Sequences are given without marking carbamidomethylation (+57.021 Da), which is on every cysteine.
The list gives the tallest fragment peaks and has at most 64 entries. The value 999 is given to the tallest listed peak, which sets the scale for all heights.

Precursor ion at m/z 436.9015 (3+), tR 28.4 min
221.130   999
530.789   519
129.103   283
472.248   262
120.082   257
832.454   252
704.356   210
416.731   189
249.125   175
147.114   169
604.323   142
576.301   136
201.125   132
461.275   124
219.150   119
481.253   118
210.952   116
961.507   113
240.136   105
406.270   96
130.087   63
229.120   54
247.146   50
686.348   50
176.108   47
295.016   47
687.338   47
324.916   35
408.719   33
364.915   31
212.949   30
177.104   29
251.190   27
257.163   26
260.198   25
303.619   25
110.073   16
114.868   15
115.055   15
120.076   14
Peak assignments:
- y1, 147.114
- y2, 260.198
- y4, 461.275
- y5, 576.301
- y6, 704.356
- y7, 832.454
- y7(2+), 416.731
- y8, 961.507
- y8(2+), 481.253
- y9(2+), 530.789
- y10(2+), 604.323
- b2, 249.125
- y1-18, 129.103
- y1-17, 130.087
- y6-18, 686.348
- y6-17, 687.338
- y8-18(2+), 472.248
- a2, 221.130
- int(SI), 201.125
- int(FV-28), 219.150
- int(VE), 229.120
- int(FV), 247.146
- int(KQ), 257.163
- F immonium, 120.082
Peptide matches:
#1 TFVEKQDNSIK (confidence 99%)
Formula: C57H93N15O20; Precursor error: +8.0 ppm; Backbone bonds with an ion: 9 of 10; Taxon: Homo sapiens; Precursor neutral mass: 1307.683 Da; Order not fixed by the main ion series: N8-S9

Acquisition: In terms of species, the sample is from Homo sapiens. The peptides come from proteins digested with trypsin. Fragmented by HCD.